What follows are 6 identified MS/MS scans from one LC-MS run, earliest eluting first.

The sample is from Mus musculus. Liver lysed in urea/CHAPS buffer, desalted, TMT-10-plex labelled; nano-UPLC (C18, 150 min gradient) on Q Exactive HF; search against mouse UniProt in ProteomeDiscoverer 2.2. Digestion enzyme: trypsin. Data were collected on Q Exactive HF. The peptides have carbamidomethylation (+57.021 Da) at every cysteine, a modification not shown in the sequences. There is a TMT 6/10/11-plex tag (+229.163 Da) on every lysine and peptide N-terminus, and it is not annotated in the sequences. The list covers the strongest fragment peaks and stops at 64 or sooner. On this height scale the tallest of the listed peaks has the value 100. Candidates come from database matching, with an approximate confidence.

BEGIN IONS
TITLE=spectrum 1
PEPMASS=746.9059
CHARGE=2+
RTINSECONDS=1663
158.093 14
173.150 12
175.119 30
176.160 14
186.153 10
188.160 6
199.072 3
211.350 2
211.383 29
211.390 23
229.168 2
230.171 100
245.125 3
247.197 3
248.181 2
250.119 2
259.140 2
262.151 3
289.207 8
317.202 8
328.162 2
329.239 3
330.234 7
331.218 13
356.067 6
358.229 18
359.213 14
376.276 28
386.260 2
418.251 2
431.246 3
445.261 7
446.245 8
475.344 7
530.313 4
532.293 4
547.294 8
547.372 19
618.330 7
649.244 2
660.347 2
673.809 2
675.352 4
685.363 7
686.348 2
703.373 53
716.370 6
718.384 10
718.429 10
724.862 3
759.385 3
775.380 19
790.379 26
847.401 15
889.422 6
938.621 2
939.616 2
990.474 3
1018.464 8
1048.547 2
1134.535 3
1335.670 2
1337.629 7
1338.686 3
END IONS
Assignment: QSSQDNEVK
Est. probability: 99%
Theoretical neutral mass: 1491.7935 Da; Neutral mass: 1491.797 Da
Identified fragments:
376.28: y1
475.34: y2
718.43: y4
1048.55: y7
358.23: b1
445.26: b2
532.29: b3
660.35: b4
775.38: b5
889.42: b6
1018.46: b7
330.23: a1
990.47: a7
230.17: tag ion

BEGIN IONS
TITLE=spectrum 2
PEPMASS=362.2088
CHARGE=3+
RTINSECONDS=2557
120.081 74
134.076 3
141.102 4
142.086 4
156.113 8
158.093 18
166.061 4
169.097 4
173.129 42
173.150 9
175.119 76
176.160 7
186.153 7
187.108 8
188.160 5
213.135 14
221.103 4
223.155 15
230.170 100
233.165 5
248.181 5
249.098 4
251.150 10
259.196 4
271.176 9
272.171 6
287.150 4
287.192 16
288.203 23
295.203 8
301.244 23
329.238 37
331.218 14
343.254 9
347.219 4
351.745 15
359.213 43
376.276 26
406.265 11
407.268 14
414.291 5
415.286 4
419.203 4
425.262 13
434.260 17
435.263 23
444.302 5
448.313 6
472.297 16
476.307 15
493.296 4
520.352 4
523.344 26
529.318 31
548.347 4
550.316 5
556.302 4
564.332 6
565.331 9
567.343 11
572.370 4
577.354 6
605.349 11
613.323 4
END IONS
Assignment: ELGMHLR
Est. probability: 99%
Theoretical neutral mass: 1083.6062 Da; Neutral mass: 1083.605 Da
Identified fragments:
175.12: y1
288.20: y2
425.26: y3
213.14: y3++
556.30: y4
613.32: y5
359.21: b1
472.30: b2
529.32: b3
158.09: y1-NH3
271.18: y2-NH3
331.22: a1
444.30: a2
230.17: tag ion

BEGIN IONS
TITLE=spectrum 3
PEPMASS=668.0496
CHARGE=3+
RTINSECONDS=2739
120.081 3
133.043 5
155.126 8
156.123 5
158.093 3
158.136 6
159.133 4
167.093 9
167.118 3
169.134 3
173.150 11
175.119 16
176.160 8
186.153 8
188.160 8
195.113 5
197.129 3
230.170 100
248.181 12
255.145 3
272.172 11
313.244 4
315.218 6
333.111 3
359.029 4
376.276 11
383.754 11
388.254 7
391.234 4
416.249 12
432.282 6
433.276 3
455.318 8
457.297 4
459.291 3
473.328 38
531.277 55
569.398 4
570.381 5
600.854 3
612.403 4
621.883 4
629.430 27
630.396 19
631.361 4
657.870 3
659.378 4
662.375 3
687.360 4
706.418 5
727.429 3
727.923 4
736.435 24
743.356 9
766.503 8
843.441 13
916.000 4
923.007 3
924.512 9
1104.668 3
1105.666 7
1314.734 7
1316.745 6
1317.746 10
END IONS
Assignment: WDPDKTGDKPR
Est. probability: 99%
Theoretical neutral mass: 2001.1252 Da; Neutral mass: 2001.127 Da
Identified fragments:
175.12: y1
272.17: y2
629.43: y3
315.22: y3++
630.40: y7++
736.44: y9++
416.25: b1
531.28: b2
743.36: b4
687.36: b8++
158.09: y1-NH3
255.15: y2-NH3
612.40: y3-NH3
727.43: y4-NH3
621.88: y7-NH3++
727.92: y9-NH3++
388.25: a1
662.38: precursor-NH3+++
631.36: internal DKTG
843.44: internal PDKTGD
230.17: tag ion

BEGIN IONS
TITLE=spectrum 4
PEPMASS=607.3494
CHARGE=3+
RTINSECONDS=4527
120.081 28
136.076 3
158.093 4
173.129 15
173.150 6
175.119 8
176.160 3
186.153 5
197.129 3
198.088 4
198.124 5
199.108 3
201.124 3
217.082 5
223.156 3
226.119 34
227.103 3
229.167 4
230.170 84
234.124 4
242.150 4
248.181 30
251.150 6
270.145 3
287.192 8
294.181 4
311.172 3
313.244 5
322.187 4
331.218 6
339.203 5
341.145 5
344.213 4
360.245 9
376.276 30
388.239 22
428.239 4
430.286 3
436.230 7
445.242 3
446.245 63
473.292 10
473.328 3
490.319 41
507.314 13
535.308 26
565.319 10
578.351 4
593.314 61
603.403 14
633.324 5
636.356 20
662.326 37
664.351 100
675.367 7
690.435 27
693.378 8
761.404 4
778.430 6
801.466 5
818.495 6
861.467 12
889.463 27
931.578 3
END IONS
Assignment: TDFAPQLQSLNK
Est. probability: 99%
Theoretical neutral mass: 1819.0245 Da; Neutral mass: 1819.026 Da
Identified fragments:
376.28: y1
490.32: y2
603.40: y3
690.44: y4
818.50: y5
931.58: y6
331.22: b1
446.25: b2
593.31: b3
664.35: b4
761.40: b5
889.46: b6
473.29: y2-NH3
801.47: y5-NH3
428.24: b2-H2O
565.32: a3
636.36: a4
861.47: a6
173.13: internal SL-CO
198.12: internal PQ-CO
201.12: internal SL
226.12: internal PQ
242.15: internal QL
339.20: internal PQL
120.08: immonium F
230.17: tag ion
Probably co-isolated: GTFASLSELHCDKLHVDPENFR, charge 5, m/z 606.92; its peaks: y1 175.12, y2 322.19, b2 388.24, y3 436.23, b3 535.31, y5 662.33, b5 693.38

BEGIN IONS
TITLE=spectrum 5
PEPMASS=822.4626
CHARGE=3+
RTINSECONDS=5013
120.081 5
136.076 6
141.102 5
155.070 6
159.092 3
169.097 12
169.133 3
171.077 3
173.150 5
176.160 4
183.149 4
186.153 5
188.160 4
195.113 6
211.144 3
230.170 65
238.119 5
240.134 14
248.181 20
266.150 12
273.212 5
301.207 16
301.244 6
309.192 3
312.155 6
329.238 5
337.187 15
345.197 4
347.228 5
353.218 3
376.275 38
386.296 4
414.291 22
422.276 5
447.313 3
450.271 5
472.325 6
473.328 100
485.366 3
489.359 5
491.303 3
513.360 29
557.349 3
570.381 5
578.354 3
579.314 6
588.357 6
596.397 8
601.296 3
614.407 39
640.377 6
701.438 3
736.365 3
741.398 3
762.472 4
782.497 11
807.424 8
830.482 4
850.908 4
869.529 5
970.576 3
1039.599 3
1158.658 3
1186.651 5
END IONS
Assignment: ALVTPASTSEPPAALELDPK
Est. probability: 90%
Theoretical neutral mass: 2464.3831 Da; Neutral mass: 2464.366 Da
Identified fragments:
376.28: y1
473.33: y2
588.36: y3
701.44: y4
830.48: y5
640.38: y10++
301.21: b1
414.29: b2
513.36: b3
614.41: b4
782.50: b6
869.53: b7
970.58: b8
1186.65: b10
596.40: b4-H2O
1039.60: b9-H2O
273.21: a1
386.30: a2
485.37: a3
1158.66: a10
141.10: internal PA-CO
169.10: internal PA
195.11: internal PP
240.13: internal PAA
266.15: internal PPA
337.19: internal PPAA
353.22: internal PAAL
450.27: internal PPAAL
579.31: internal PPAALE
230.17: tag ion

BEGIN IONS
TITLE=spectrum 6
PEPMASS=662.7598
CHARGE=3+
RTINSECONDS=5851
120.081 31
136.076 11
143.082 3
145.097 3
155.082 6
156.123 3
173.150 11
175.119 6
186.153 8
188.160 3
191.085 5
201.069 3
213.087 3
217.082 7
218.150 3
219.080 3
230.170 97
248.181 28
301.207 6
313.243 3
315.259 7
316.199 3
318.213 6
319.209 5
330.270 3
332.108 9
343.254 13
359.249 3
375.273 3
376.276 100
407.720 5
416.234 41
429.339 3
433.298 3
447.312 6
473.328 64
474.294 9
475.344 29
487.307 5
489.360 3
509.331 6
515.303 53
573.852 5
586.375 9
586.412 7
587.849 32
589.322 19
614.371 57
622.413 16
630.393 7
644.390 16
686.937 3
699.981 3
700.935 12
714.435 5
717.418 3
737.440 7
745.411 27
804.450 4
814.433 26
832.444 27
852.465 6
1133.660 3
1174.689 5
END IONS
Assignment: LMDKVELLLPK
Est. probability: 99%
Theoretical neutral mass: 1985.2567 Da; Neutral mass: 1985.258 Da
Identified fragments:
376.28: y1
473.33: y2
586.41: y3
343.25: b1
474.29: b2
589.32: b3
1174.69: b6
587.85: b6++
644.39: b7++
700.94: b8++
359.25: y1-NH3
315.26: a1
586.38: internal KVE
230.17: tag ion